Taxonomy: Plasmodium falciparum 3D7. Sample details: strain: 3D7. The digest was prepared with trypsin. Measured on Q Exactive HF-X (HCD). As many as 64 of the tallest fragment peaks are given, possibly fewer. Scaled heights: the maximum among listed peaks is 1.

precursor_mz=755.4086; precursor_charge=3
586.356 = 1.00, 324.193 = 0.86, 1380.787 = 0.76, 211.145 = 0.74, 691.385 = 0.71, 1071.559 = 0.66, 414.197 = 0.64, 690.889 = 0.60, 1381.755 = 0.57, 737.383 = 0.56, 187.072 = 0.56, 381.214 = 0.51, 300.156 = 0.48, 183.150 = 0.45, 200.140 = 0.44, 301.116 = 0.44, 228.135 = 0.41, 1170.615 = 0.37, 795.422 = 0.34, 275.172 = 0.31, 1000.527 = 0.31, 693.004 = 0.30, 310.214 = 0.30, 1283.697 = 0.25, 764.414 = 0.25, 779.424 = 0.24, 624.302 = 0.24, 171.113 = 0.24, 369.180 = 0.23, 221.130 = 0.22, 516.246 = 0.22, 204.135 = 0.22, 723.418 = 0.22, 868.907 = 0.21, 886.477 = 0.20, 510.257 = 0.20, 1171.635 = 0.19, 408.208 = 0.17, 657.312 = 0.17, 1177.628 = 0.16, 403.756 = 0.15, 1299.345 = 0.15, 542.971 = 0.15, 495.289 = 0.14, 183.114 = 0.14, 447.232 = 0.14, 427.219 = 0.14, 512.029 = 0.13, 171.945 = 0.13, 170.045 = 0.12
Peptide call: [-17.0265]-QVLGENLFPLVANYHPTLAGK
Match confidence: firm
Also possible: none
PTMs: cyclisation to pyroglutamate on the N-terminus
Elemental formula: C106H162N26O29
Error: +1.7 ppm
Share of listed intensity explained: 71%
Bonds covered: 15 of 20
Protein: Polyadenylate-binding protein (PF3D7_1224300, Q8I5H4)
Position in protein: 817-837
Residues whose order the peaks leave open: Q1-L3, P16-L18, G20-K21
Identified fragments: 171.113 is int. LG, 183.114 is a(2), 183.150 is int. PL-28, 187.072 is int. GE, 200.140 is int. NL-28, 204.135 is y(2), 211.145 is int. PL, 228.135 is int. NL, 275.172 is y(3), 300.156 is int. LGE, 301.116 is int. GEN, 310.214 is int. PLV, 324.193 is b(3), 381.214 is b(4), 414.197 is int. LGEN, 510.257 is b(5), 586.356 is y(6), 624.302 is b(6), 690.889 is y(13)(2+), 691.385 is y(13)(2+) isotope, 723.418 is y(7), 737.383 is b(7), 764.414 is y(14)(2+), 886.477 is y(8), 1000.527 is y(9), 1071.559 is y(10), 1170.615 is y(11), 1283.697 is y(12)